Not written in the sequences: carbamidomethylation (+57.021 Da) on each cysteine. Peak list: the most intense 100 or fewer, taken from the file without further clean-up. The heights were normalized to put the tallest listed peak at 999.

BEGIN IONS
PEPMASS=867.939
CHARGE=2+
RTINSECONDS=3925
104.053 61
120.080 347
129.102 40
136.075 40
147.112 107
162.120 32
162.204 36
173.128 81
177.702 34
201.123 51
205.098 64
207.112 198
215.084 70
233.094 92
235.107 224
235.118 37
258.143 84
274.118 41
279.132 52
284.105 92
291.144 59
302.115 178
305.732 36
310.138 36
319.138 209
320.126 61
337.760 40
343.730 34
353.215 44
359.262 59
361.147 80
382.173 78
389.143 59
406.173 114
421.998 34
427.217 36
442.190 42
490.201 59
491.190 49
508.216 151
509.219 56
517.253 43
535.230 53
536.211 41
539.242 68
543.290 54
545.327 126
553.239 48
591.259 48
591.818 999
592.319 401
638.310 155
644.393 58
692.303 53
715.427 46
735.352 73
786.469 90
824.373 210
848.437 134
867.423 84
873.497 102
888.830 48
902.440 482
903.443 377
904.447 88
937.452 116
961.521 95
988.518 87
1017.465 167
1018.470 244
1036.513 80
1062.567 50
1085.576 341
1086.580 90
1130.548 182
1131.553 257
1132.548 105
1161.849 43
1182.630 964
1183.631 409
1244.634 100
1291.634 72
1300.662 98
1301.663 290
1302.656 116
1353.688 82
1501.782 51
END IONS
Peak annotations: 591.82 y12(2+) | 1182.63 y12 | 1183.63 y12 iso1 | 592.32 y12(2+) iso1 | 120.08 imm. F | 1085.58 y11 | 235.11 b2 | 319.14 FGN internal | 207.11 a2 | 545.33 y5 | 147.11 y1 | 873.50 y9 | 786.47 y8 | 1086.58 y11 iso1 | 988.52 y10 | 1353.69 y14 | 382.17 b3 | 539.24 PPDSAA internal | 359.26 y3 | 644.39 y6 | 543.29 y11(2+) | 535.23 b5-H2O | 553.24 b5 | 715.43 y7 | 442.19 PDSAA internal | 536.21 b5-NH3 | 129.10 y1-H2O | 310.14 PPD internal
Proposed sequence: SFFGNPPDSAAVADLVK - 0.99
Formula: C79H119N19O25; Cleavages seen: 12 of 16; Source protein: Uncharacterized protein LOC116301420 (LOC116301420, A0A6P8IHN5); Residues: 1073-1089; Neutral mass: 1733.863 Da

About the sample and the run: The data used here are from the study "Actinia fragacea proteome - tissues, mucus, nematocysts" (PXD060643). This sample is of Actinia fragacea origin. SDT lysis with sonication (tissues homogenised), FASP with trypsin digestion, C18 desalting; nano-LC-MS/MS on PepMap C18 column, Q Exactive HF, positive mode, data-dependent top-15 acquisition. Conditions of this sample: extract: SDT buffer protein extract, trypsin digest. Proteolysis: trypsin. Source instrument: Q Exactive HF.